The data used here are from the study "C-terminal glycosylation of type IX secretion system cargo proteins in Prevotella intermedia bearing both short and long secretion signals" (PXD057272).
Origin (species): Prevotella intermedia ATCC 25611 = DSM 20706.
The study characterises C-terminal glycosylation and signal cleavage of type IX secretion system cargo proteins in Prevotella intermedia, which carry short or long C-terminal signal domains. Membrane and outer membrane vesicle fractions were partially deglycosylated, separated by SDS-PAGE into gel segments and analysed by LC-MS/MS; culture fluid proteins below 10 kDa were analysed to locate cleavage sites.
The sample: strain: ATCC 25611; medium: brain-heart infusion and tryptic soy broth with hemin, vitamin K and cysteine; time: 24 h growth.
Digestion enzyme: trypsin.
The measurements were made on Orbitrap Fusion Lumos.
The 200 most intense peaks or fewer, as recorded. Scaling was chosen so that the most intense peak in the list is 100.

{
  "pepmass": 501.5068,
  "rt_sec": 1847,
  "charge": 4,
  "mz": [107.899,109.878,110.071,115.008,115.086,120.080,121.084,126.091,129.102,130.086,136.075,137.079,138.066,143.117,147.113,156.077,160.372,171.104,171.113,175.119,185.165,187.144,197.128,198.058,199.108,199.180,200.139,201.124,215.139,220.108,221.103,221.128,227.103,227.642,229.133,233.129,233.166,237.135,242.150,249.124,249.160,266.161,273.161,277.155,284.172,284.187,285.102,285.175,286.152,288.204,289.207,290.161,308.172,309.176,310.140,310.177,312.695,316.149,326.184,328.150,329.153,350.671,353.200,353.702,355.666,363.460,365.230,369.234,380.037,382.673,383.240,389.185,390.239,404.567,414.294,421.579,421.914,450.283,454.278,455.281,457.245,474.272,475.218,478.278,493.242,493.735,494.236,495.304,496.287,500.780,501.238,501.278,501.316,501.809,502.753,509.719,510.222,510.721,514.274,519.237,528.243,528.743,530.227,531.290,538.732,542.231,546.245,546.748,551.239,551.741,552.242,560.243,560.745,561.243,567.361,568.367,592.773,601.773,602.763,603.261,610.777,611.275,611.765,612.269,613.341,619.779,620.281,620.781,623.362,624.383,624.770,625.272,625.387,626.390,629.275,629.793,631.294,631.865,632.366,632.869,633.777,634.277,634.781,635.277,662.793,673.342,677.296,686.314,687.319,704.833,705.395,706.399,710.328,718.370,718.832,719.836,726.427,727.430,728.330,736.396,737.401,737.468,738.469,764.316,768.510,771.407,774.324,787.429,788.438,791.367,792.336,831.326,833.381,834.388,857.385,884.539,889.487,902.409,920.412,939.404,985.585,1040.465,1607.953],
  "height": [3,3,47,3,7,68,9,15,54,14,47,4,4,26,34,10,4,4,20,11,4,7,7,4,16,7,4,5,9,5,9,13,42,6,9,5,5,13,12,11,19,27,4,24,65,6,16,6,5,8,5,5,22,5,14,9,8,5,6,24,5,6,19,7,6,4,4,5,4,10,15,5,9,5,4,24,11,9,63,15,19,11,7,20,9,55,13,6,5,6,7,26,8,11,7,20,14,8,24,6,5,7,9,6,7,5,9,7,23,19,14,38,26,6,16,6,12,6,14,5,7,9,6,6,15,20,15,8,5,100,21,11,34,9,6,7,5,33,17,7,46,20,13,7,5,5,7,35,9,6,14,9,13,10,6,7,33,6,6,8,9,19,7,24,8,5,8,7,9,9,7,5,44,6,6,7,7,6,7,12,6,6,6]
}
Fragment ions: 147.11: y1 +K, 284.17: y2 +H, 383.24: y3 +V, 454.28: y4 +A, 227.64: y4^2, 567.36: y5 +I, 284.19: y5^2, 624.38: y6 +G, 312.70: y6^2, 737.47: y7 +I, 369.23: y7^2, 884.54: y8 +F, 985.59: y9 +T, 404.57: y11^3 +PE, 285.10: b2 +HM[Oxidation], 629.28: b5 +SEK, 792.34: b6 +Y, 509.72: b8^2 +PE, 560.24: b9^2 +T, 633.78: b10^2 +F, 718.83: b12^2 +IG, 129.10: y1-18, 130.09: y1-17, 266.16: y2-18, 365.23: y3-18, 221.10: b2-64, 774.32: b6-18, 551.24: b9-18^2, 624.77: b10-18^2, 242.15: GIA internal, 308.17: AVH internal, 310.14: PET-18 internal, 328.15: PET internal, 475.22: PETF internal, 110.07: immonium H, 120.08: immonium F, 136.08: immonium Y, 121.08: immonium F M+1, 137.08: immonium Y M+1, 285.18: y2 M+1, 309.18: AVH internal M+1, 329.15: PET internal M+1, 455.28: y4 M+1, 510.22: b8^2 M+1, 510.72: b8^2 M+2, 551.74: b9-18^2 M+1, 552.24: b9-18^2 M+2, 560.75: b9^2 M+1, 561.24: b9^2 M+2, 568.37: y5 M+1, 625.27: b10-18^2 M+1, 625.39: y6 M+1, 626.39: y6 M+2, 634.28: b10^2 M+1, 634.78: b10^2 M+2, 738.47: y7 M+1
Ranking: {"HM[Oxidation]SEKYPETFIGIAVHK": 0.99}
Formula: C91H139N23O26S; Theoretical neutral mass: 2001.9982 Da; Mass error: -0.1 ppm; Matched intensity: 46%; Backbone bonds with an ion: 12 of 16; Precursor neutral mass: 2001.998 Da; Order taken from the database: H1-M2, S3-K5, P7-E8
Further peaks fit a co-eluting peptide: LYIVPNQR, charge 2, m/z 501.79; its peaks: 175.12: y1, 277.16: b2, 390.24: b3, 514.27: y4, 613.34: y5, 726.43: y6, 889.49: y7